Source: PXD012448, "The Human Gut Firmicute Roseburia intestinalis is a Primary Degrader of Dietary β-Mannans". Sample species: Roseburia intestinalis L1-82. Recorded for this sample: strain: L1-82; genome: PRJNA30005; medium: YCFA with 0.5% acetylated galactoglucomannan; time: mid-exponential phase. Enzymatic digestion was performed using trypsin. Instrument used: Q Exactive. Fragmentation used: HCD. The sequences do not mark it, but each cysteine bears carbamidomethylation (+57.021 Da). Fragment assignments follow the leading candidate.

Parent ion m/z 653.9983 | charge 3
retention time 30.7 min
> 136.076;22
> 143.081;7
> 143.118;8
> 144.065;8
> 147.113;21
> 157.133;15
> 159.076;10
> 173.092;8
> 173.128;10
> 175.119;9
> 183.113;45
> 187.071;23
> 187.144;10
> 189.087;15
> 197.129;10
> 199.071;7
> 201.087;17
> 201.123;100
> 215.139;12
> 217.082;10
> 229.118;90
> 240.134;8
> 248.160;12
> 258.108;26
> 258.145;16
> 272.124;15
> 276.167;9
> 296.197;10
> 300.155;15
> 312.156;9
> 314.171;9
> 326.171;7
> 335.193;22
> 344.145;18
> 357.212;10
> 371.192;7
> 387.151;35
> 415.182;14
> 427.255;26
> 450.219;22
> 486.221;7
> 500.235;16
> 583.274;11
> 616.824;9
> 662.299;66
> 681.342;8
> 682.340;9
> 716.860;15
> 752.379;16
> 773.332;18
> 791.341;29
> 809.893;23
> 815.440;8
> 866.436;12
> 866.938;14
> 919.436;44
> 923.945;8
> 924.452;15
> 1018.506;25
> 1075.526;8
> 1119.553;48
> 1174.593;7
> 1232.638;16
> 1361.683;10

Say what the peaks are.
  201.123 a2+
  229.118 b2+
  662.299 y6+
  1119.553 y10+
  919.436 y8+
  387.151 internal DAAE
  791.341 y7+
  258.108 internal DAA
  1018.506 y9+
  809.893 y15++
  187.071 internal DA
  335.193 y3+
  450.219 y4+
  147.113 y1+
  773.332 y7-H2O+
  344.145 internal DID
  201.087 internal AE
  752.379 y14++
  258.145 internal KE
  1232.638 y11+
  924.452 y17++ M+1
  272.124 internal AAE
  300.155 internal IDA
  189.087 internal ST
  716.860 y13++
  866.938 y16++ M+1
  415.182 internal DIDA
  866.436 y16++
  248.160 y2+
  215.139 internal IT
  187.144 internal IT-CO
  357.212 internal VKE
  197.129 internal IT-H2O
  1361.683 y12+
  159.076 internal DA-CO
  314.171 internal AEI
  616.824 y11++
  240.134 internal KE-H2O
  681.342 y12++
  173.092 internal AE-CO
  923.945 y17++
  143.081 internal AA
  371.192 internal IDAA

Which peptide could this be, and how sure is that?
1. LDIDAAEITVKEPDDSTK (almost certain, 99%)

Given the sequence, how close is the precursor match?
Calculation gives m/z 653.9968, hence an error of +2.4 ppm.